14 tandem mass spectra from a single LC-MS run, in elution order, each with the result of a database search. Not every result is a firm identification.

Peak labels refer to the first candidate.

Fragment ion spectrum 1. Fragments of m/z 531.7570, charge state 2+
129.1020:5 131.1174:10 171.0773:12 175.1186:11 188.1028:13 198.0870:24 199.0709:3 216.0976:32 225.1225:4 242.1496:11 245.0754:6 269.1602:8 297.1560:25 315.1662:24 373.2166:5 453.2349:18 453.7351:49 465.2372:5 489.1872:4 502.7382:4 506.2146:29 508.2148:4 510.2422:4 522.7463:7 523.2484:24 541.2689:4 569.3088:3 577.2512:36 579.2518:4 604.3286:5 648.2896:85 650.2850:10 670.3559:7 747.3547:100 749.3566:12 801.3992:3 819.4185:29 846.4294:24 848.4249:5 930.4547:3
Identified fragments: 175.1186 (y1) | 188.1028 (a2) | 198.0870 (b2-H2O) | 199.0709 (b2-NH3) | 216.0976 (b2) | 242.1496 (internal VAA) | 297.1560 (b3-H2O) | 315.1662 (b3) | 465.2372 (y10-H2O^2) | 489.1872 (y5-NH3) | 506.2146 (y5) | 522.7463 (p-NH3^2) | 523.2484 (p-NH3^2+i) | 577.2512 (y6) | 648.2896 (y7) | 670.3559 (b8) | 747.3547 (y8) | 846.4294 (y9) | 930.4547 (y10-NH3)
Peptide: NTVVAAGGC(+57.02)GR at M+1 [90%]

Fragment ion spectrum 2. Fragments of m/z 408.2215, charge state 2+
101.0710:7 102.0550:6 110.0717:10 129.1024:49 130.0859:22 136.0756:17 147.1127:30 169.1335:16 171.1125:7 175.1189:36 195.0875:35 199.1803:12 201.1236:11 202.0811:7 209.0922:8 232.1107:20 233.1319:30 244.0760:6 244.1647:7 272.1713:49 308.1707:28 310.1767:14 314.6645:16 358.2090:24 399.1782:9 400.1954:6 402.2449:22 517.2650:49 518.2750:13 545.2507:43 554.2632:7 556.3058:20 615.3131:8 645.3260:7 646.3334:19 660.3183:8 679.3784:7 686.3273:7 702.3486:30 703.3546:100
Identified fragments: 101.0710 (imm. Q) | 171.1125 (b2) | 175.1189 (y1) | 402.2449 (y3) | 517.2650 (y4) | 645.3260 (y5) | 702.3486 (y6)
Peptide: IGQN(+0.98)NLR [98%]

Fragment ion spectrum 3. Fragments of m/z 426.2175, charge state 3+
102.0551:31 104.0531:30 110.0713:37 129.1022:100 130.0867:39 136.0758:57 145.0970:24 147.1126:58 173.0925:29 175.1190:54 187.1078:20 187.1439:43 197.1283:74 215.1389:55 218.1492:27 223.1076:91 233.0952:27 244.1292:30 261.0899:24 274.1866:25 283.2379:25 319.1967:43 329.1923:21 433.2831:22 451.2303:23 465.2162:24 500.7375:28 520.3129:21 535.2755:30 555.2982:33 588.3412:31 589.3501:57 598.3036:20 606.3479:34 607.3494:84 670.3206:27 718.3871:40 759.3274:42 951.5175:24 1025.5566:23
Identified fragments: 110.0713 (imm. H) | 136.0758 (imm. Y) | 175.1190 (y1) | 223.1076 (a2) | 233.0952 (b2-H2O) | 274.1866 (y2) | 555.2982 (y5) | 670.3206 (y6)
Peptide: SYDKLN(+0.98)SGHVR [30%] or SYDKLNSGHVR at M+1 [15%]
Either deamidation, or the instrument picked a heavier isotope.

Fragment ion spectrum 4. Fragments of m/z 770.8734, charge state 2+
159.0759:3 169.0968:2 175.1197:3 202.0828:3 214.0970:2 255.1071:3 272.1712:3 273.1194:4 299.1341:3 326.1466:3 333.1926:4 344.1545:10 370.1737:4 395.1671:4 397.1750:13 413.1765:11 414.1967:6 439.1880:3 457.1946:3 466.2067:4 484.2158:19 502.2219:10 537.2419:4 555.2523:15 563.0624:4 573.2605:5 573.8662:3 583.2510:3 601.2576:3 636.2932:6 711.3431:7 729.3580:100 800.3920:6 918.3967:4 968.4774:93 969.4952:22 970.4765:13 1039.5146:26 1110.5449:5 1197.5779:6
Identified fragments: 159.0759 (b2) | 169.0968 (internal AP) | 202.0828 (internal SGG) | 255.1071 (b4-H2O) | 273.1194 (b4) | 326.1466 (b5-H2O) | 333.1926 (y2) | 344.1545 (b5) | 413.1765 (b6-H2O) | 484.2158 (b7-H2O) | 502.2219 (b7) | 555.2523 (b8-H2O) | 573.2605 (b8) | 583.2510 (internal PPSDW) | 711.3431 (y6-H2O) | 729.3580 (y6) | 800.3920 (y7) | 968.4774 (y9) | 1039.5146 (y10) | 1110.5449 (y11) | 1197.5779 (y12)
Peptide: ASGGASAAPAAPPSDWK [99%]

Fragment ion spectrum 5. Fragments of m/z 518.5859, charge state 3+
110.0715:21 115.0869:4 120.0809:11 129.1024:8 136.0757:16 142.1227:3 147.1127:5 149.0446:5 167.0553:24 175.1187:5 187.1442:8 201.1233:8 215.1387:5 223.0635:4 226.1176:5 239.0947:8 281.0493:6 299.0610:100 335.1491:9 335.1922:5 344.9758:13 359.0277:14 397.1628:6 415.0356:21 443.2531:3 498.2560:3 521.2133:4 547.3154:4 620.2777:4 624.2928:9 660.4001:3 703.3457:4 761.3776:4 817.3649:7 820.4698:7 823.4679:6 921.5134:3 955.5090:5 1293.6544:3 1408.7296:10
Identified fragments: 110.0715 (imm. H) | 120.0809 (imm. F) | 129.1024 (y1-H2O) | 136.0757 (imm. Y) | 147.1127 (y1) | 335.1922 (y3) | 397.1628 (b3) | 498.2560 (y4) | 624.2928 (b5) | 817.3649 (y7)
Peptide: VC(+57.02)HININ(+0.98)GFYTSK [80%]

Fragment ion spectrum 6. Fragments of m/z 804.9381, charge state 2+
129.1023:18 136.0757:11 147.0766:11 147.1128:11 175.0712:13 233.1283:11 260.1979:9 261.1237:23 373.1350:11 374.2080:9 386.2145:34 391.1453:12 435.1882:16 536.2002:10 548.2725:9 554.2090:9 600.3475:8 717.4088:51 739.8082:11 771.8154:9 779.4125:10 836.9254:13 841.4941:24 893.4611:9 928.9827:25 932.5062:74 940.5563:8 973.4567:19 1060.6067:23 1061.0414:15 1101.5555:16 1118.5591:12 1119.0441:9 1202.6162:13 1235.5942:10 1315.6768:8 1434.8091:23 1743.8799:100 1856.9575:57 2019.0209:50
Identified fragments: 129.1023 (y1-H2O) | 136.0757 (imm. Y) | 147.0766 (a2) | 147.1128 (y1) | 175.0712 (b2) | 260.1979 (y2) | 374.2080 (internal PYI) | 435.1882 (b4) | 548.2725 (b5) | 717.4088 (y12^2) | 932.5062 (y8) | 1060.6067 (y9) | 1235.5942 (b11)
Peptide: SSPYIKPFEADIIK at M+1 [99%]

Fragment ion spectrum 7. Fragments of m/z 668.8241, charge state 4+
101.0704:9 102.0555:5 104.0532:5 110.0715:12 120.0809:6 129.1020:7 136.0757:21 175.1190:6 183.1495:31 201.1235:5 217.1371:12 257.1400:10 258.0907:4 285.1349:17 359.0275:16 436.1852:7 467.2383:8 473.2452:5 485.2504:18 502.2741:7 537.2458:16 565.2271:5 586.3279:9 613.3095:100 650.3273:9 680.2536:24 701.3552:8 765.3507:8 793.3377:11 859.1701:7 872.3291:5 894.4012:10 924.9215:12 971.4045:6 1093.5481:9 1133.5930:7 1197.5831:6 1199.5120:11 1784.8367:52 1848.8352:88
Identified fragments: 101.0704 (imm. Q) | 102.0555 (imm. E) | 104.0532 (imm. M) | 110.0715 (imm. H) | 120.0809 (imm. F) | 136.0757 (imm. Y) | 175.1190 (y1) | 201.1235 (internal TV) | 257.1400 (a2) | 258.0907 (internal PC(+57.02)) | 285.1349 (b2) | 467.2383 (b4-H2O) | 473.2452 (y5-CH4SO) | 485.2504 (b4) | 537.2458 (y5) | 586.3279 (y6-CH4SO) | 613.3095 (b5) | 650.3273 (y6) | 701.3552 (y7-CH4SO) | 765.3507 (y7) | 924.9215 (y16^2) | 1133.5930 (y11-CH4SO) | 1197.5831 (y11) | 1784.8367 (y16-CH4SO) | 1848.8352 (y16)
Peptide: HFTVQPIPC(+57.02)EQHGYVLDLGSM(+15.99)AR at M+1 [90%]

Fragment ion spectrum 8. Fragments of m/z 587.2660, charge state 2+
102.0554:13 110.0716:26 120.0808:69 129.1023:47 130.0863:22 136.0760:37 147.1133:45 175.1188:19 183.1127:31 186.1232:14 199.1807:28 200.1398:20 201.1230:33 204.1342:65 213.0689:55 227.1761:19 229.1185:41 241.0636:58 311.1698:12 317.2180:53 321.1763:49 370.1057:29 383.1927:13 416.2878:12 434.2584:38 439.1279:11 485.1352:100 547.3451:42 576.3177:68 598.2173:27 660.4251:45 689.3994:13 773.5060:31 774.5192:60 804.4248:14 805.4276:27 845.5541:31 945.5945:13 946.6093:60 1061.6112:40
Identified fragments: 102.0554 (imm. E) | 129.1023 (y1-H2O) | 130.0863 (y1-NH3) | 147.1133 (y1) | 186.1232 (y2-H2O) | 204.1342 (y2) | 213.0689 (a2) | 241.0636 (b2) | 317.2180 (y3) | 370.1057 (b3) | 416.2878 (y4) | 485.1352 (b4) | 576.3177 (y5) | 598.2173 (b5) | 689.3994 (y6) | 804.4248 (y7)
Peptide: C(+39.99)PEDLC(+57.02)VLGK [75%]

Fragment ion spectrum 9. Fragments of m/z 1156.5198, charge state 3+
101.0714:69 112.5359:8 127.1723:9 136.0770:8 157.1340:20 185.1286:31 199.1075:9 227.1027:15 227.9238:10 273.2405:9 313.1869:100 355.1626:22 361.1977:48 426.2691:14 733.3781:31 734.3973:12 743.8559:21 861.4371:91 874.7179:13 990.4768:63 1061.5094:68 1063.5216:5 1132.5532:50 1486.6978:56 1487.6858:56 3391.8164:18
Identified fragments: 101.0714 (imm. Q) | 136.0770 (imm. Y) | 157.1340 (a2) | 185.1286 (b2) | 199.1075 (internal PE-CO) | 227.1027 (internal PE) | 313.1869 (b3) | 355.1626 (internal PEQ) | 361.1977 (y2) | 426.2691 (b4) | 733.3781 (y6) | 743.8559 (y14^2) | 861.4371 (y8) | 990.4768 (y9) | 1061.5094 (y10) | 1132.5532 (y11) | 1486.6978 (y14)
Peptide: ALQLQGC(+57.02)TTC(+57.02)HVDGM(+15.99)EYPEQAAEGAAMAVWR at M+1 [90%]

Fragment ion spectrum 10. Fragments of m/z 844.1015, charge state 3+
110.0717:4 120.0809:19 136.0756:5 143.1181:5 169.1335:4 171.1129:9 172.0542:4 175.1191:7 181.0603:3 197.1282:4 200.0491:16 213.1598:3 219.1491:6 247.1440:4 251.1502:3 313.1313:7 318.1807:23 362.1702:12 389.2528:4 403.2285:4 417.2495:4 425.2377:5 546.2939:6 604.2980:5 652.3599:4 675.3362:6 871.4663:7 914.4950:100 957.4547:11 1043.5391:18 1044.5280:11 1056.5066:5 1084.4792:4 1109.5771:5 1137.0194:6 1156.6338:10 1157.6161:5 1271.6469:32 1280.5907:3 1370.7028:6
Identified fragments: 110.0717 (imm. H) | 120.0809 (imm. F) | 136.0756 (imm. Y) | 169.1335 (a2) | 175.1191 (y1) | 197.1282 (b2) | 425.2377 (b4) | 652.3599 (b6) | 1280.5907 (y10)
Peptide: VPVEVQVIEAGQDDEYFHSVLR at M+1 [60%]

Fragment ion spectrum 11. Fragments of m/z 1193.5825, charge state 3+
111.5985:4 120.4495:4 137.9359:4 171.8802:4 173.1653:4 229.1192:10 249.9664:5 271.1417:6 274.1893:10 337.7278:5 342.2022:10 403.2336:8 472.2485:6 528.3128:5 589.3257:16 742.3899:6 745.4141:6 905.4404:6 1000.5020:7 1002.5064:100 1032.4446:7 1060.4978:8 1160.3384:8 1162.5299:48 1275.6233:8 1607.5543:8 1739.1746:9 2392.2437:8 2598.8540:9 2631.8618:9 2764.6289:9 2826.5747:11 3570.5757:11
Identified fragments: 229.1192 (internal VE) | 271.1417 (b5-H2O^2) | 274.1893 (y2) | 403.2336 (y3) | 472.2485 (b4) | 589.3257 (y5) | 745.4141 (y7) | 905.4404 (y8) | 1002.5064 (y9) | 1162.5299 (y10) | 1275.6233 (y11)
Peptide: RLSDSPANQMTPTIFAQSAVDALC(+57.02)PC(+57.02)GVSVEVR at M+2 [80%]

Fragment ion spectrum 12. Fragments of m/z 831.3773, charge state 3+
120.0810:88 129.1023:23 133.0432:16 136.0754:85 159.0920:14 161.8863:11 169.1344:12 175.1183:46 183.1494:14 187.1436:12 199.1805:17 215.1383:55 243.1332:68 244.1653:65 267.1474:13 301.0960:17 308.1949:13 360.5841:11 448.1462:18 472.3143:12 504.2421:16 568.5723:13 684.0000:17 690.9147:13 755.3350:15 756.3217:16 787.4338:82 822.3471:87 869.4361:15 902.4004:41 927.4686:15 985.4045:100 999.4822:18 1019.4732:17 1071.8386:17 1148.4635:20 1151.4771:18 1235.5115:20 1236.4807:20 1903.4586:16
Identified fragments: 120.0810 (imm. F) | 133.0432 (imm. C(cam)) | 136.0754 (imm. Y) | 175.1183 (y1) | 215.1383 (internal LE-CO) | 243.1332 (internal LE) | 301.0960 (b3-H2O) | 308.1949 (internal PPI) | 448.1462 (b4) | 504.2421 (y4) | 755.3350 (b7) | 822.3471 (y7) | 902.4004 (b8) | 985.4045 (y8) | 1148.4635 (y9) | 1235.5115 (y10)
Peptide: ASC(+57.02)EPPIFLELSYYGTC(+57.02)AEER [90%]

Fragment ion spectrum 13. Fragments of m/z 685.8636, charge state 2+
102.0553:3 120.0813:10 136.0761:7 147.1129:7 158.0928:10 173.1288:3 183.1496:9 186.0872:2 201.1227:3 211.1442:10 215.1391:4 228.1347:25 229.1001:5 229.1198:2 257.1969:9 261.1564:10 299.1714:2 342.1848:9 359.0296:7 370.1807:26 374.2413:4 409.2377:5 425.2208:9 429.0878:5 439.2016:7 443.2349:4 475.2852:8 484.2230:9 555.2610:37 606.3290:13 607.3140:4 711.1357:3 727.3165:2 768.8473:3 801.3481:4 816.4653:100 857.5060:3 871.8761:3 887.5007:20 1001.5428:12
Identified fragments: 147.1129 (y1) | 158.0928 (internal NA-CO) | 183.1496 (internal PI-CO) | 186.0872 (internal NA) | 211.1442 (internal PI) | 215.1391 (internal TI) | 228.1347 (internal LN) | 229.1001 (a2) | 261.1564 (y2) | 299.1714 (internal LNA) | 342.1848 (a3) | 370.1807 (b3) | 374.2413 (y3) | 443.2349 (internal PIMT) | 475.2852 (y4) | 484.2230 (b4) | 555.2610 (b5) | 606.3290 (y5) | 816.4653 (y7) | 887.5007 (y8) | 1001.5428 (y9)
Peptide: C(+39.99)LLNAPIMTINK [70%]

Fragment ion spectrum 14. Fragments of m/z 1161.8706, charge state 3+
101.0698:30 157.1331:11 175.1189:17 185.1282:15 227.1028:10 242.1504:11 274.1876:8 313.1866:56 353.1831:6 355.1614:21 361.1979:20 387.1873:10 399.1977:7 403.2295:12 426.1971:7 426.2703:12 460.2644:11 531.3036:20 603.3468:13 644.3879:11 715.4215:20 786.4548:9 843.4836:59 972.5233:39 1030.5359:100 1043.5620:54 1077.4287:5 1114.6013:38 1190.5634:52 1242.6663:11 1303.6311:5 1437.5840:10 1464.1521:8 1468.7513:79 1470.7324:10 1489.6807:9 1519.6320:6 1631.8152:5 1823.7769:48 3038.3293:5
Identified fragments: 101.0698 (imm. Q) | 175.1189 (y1) | 242.1504 (internal AAV) | 274.1876 (y2) | 355.1614 (internal DAPA) | 387.1873 (b4) | 403.2295 (y3) | 603.3468 (y5) | 1030.5359 (y9) | 1077.4287 (b10) | 1190.5634 (y10) | 1823.7769 (b17)
Peptide: LSDAPANC(+57.02)M(+15.99)TPTMFAQAAVDALC(+57.02)PC(+57.02)GITVEVR at M+1 [70%] or LSDAPANC(+57.02)MTPTM(+15.99)FAQAAVDALC(+57.02)PC(+57.02)GITVEVR at M+1 [10%] or LSDAP(+15.99)ANC(+57.02)MTPTMFAQAAVDALC(+57.02)PC(+57.02)GITVEVR at M+1 [5%]
The doubt is over which residue is modified.

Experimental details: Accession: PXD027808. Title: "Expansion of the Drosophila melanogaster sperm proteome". Species: Drosophila melanogaster. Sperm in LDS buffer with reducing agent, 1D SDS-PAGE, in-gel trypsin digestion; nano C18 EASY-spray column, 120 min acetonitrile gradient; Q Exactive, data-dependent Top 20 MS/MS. Proteins were cut into peptides with trypsin. Analysis was carried out on Q Exactive.